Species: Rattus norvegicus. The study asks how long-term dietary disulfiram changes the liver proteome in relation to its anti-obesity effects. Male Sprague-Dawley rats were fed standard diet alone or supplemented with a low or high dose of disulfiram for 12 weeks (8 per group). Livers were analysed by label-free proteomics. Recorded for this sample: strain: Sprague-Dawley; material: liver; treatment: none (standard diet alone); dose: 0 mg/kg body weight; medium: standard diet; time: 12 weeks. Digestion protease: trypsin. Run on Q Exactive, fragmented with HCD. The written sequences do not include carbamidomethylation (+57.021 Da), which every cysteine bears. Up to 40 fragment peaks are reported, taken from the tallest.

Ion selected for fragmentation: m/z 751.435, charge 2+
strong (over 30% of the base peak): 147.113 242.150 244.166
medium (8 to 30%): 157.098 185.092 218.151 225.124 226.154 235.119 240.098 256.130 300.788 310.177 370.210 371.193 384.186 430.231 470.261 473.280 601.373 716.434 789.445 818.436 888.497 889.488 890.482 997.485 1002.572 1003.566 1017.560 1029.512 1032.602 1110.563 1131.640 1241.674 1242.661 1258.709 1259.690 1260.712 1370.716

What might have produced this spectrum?
LQEVSTKPVYIPK, 99%

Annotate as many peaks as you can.
- y1, 147.113
- b2-NH3, 225.124
- y2-H2O, 226.154
- b2, 242.150
- y2, 244.166
- b3, 371.193
- b4, 470.261
- y6, 716.434
- y9, 1032.602
- b11-NH3, 1241.674
- b11, 1258.709
- y11, 1260.712

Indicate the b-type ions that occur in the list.
b2, b3, b4 and b11.

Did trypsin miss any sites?
No site was missed.